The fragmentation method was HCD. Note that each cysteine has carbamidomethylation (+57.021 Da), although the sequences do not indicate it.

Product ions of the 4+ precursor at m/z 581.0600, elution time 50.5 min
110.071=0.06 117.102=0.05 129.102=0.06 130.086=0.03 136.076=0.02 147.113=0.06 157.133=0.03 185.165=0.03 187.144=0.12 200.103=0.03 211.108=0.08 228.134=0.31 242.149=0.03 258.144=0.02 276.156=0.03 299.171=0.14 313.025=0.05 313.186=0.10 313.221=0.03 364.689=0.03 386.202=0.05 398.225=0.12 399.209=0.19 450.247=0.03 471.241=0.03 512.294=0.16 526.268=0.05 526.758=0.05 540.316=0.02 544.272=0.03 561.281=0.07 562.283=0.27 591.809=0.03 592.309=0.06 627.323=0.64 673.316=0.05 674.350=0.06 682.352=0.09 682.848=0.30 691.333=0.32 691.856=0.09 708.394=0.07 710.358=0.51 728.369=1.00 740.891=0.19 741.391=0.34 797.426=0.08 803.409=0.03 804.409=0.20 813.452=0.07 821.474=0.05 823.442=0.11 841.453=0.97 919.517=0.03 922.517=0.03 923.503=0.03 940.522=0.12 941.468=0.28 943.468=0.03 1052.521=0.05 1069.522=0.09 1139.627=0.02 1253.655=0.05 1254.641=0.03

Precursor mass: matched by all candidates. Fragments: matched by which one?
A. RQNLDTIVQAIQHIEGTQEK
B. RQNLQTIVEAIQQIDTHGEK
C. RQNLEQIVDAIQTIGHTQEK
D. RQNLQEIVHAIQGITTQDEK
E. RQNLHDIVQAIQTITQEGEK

A fits best.

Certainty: 0.99
Fragment annotation:
m/z 110.071: H immonium
m/z 129.102: y1-H2O
m/z 130.086: y1-NH3
m/z 147.113: y1
m/z 200.103: int(QA)
m/z 228.134: int(NL)
m/z 242.149: int(IQ)
m/z 258.144: y2-H2O
m/z 276.156: y2
m/z 299.171: int(VQA)
m/z 313.186: int(QAI)
m/z 364.689: b6++
m/z 386.202: y3-H2O
m/z 399.209: b3
m/z 450.247: int(AIQH)
m/z 471.241: y8++
m/z 512.294: b4
m/z 526.758: y9-NH3++
m/z 544.272: y5-H2O
m/z 562.283: y5
m/z 591.809: y10++
m/z 627.323: b5
m/z 673.316: y6-H2O
m/z 682.352: y12-H2O++
m/z 682.848: y12-NH3++
m/z 691.333: y6
m/z 710.358: b6-H2O
m/z 728.369: b6
m/z 740.891: y13++
m/z 741.391: y13++ isotope
m/z 797.426: y14++
m/z 804.409: y7
m/z 823.442: b7-H2O
m/z 841.453: b7
m/z 922.517: b8-H2O
m/z 923.503: b8-NH3
m/z 940.522: b8
m/z 941.468: y8
m/z 1069.522: y9
m/z 1139.627: b10
m/z 1253.655: y11